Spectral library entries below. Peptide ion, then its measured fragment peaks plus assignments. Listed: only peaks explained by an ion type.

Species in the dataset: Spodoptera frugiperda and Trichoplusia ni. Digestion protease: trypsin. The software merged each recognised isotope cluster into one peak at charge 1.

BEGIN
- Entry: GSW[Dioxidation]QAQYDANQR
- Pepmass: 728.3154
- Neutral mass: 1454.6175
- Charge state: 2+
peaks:
> 112.087	27 [Imm-R-NH3]
> 117.066	113 [a2]
> 127.050	36 [b2-H2O]
> 136.076	77 [Imm-Y]
> 145.061	169 [b2]
> 158.093	46 [y1-NH3]
> 172.108	53 [int(QA-CO)]
> 175.119	324 [y1]
> 200.103	180 [int(QA)]
> 243.110	35 [int(NQ)]
> 286.152	56 [y2-NH3]
> 288.097	94 [int(SW[Dioxidation]-H2O)]
> 303.177	104 [y2]
> 306.109	71 [int(SW[Dioxidation])]
> 328.164	48 [int(QAQ)]
> 345.119	89 [b3-H2O]
> 347.135	180 [int(W[Dioxidation]Q)]
> 363.128	38 [b3]
> 400.197	62 [y3-NH3]
> 417.221	150 [y3]
> 471.231	45 [y4-NH3]
> 473.183	24 [b4-H2O]
> 488.258	882 [y4]
> 491.192	24 [b4]
> 544.212	44 [b5-H2O]
> 586.261	50 [y5-NH3]
> 603.285	480 [y5]
> 749.323	44 [y6-NH3]
> 766.347	638 [y6]
> 876.395	120 [y7-H2O]
> 877.381	244 [y7-NH3]
> 894.405	624 [y7]
> 948.417	67 [y8-NH3]
> 965.443	999 [y8]
> 1075.491	213 [y9-H2O]
> 1076.477	304 [y9-NH3]
> 1093.502	578 [y9]
END
Assignment confidence: strong, 90%

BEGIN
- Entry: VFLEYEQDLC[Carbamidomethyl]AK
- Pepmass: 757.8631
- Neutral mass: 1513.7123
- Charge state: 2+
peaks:
> 120.081	999 [Imm-F]
> 129.102	252 [y1-H2O]
> 130.087	122 [y1-NH3]
> 133.043	44 [Imm-C(cam)]
> 136.076	372 [Imm-Y]
> 147.113	245 [y1]
> 200.139	73 [y2-H2O]
> 201.123	117 [y2-NH3]
> 215.139	221 [int(LE-CO)]
> 218.150	98 [y2]
> 219.149	921 [a2]
> 229.117	70 [int(DL)]
> 232.075	32 [int(C[Carbamidomethyl]A)]
> 233.165	246 [int(FL-CO)]
> 243.134	234 [int(LE)]
> 244.093	67 [int(QD)]
> 247.144	826 [b2]
> 261.160	181 [int(FL)]
> 293.113	109 [int(EY)]
> 355.125	54 [int(EQD-H2O)]
> 357.174	58 [int(QDL)]
> 360.229	91 [b3]
> 373.135	39 [int(EQD)]
> 378.181	376 [y3]
> 390.202	80 [int(FLE)]
> 406.200	35 [int(LEY)]
> 421.172	38 [int(YEQ)]
> 489.271	36 [b4]
> 491.265	210 [y4]
> 536.198	45 [int(YEQD)]
> 606.292	148 [y5]
> 716.342	19 [y6-H2O]
> 717.328	73 [y6-NH3]
> 734.352	156 [y6]
> 845.378	86 [y7-H2O]
> 863.391	202 [y7]
> 1026.453	382 [y8]
> 1137.493	72 [y9-H2O]
> 1155.497	235 [y9]
> 1268.584	109 [y10]
END
Assignment confidence: very strong, 99%